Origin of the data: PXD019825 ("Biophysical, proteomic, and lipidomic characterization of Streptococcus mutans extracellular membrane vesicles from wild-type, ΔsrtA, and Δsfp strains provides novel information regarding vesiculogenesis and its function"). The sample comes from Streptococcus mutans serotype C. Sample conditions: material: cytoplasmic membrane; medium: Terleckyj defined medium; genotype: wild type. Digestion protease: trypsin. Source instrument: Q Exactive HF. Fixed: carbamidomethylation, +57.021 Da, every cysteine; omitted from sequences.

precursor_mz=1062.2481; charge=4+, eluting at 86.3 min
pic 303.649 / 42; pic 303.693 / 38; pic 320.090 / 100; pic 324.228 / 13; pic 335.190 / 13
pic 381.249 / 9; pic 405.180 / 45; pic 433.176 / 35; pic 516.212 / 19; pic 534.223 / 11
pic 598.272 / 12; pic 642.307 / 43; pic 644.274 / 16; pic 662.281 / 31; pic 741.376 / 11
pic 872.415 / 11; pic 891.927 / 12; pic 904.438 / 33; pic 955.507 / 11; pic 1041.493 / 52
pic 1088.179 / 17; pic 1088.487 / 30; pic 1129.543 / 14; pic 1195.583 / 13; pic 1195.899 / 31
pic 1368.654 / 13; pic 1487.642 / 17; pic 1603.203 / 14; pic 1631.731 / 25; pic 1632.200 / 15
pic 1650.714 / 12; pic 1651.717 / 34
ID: DM(ox)GLTQPILGPDGFNDEKYVEGAGAANTNNVHYVSGYSTK
Estimated confidence: very likely, 90%
Mods: oxidation on M2 | Calculated monoisotopic mass: 4244.9597 Da | Error: +0.9 ppm | Matched intensity: 61% | Bonds covered: 12 of 39 | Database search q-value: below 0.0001 | Protein match: ABC transporter substrate-binding protein (IGS65_000420, A0AAX1K2I9) | Position in protein: 254-293 | Precursor neutral mass: 4244.963 Da | Residues whose order the peaks leave open: D1-G3, P7-I8, L9-A23, G24-T28, N29-V31, S35-Y37, S38-K40
Peak annotations:
- b3, 320.090
- internal PIL, 324.228
- y3, 335.190
- internal PILG, 381.249
- a4, 405.180
- b4, 433.176
- b5-H2O, 516.212
- b5, 534.223
- y6, 642.307
- b6-H2O, 644.274
- b6, 662.281
- y7, 741.376
- b8, 872.415
- y17++, 891.927
- y8, 904.438
- y9, 1041.493
- y34+++, 1195.583
- y12, 1368.654